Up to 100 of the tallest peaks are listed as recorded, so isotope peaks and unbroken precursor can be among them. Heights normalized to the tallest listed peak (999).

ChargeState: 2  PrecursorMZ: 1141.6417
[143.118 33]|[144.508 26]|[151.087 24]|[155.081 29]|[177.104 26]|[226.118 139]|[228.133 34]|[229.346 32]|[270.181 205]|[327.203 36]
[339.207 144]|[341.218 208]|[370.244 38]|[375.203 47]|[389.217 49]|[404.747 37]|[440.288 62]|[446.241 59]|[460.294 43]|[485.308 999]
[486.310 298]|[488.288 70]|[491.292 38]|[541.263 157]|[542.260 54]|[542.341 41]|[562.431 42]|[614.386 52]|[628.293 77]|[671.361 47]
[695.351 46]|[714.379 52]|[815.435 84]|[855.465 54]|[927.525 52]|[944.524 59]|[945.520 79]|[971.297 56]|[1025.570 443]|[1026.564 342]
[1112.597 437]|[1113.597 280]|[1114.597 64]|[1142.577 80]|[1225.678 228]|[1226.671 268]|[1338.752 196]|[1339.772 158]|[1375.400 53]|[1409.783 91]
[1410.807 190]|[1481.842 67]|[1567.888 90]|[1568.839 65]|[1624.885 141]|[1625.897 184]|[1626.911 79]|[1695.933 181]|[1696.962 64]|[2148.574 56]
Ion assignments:
485.308  y5
714.379  y7
815.435  y8
1025.570  y10
1112.597  y11
1225.678  y12
1338.752  y13
1409.783  y14
1567.888  y16
1624.885  y17
1695.933  y18
270.181  b3
440.288  b5
944.524  b11
370.244  y4-H2O
855.465  b10-H2O
155.081  int(PG)
226.118  int(PGA)
341.218  int(GIVA)
389.217  int(VAFA)
541.263  int(PLTND)
486.310  y5 isotope
1026.564  y10 isotope
1113.597  y11 isotope
1114.597  y11 2nd isotope
1226.671  y12 isotope
1625.897  y17 isotope
1626.911  y17 2nd isotope
ID: VGIVAFAGSAALLSPLTNDPGAIK
Conf.: secure
PTMs: none; Formula: C104H172N26O31; Monoisotopic mass: 2281.2682 Da; Share of listed intensity explained: 74%; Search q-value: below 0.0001; Protein match: VWFA domain-containing protein (B9G79_05385, A0A1Z3N6E4); Species: Bdellovibrio bacteriovorus; Precursor neutral mass: 2281.269 Da

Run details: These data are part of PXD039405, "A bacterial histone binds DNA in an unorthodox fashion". The sample: organism: Bdellovibrio bacteriovorus; material: cells; extract: whole cell extract; method: Q Exactive, HCD, 120 min gradient. Protease used: trypsin. Fragmentation method: HCD.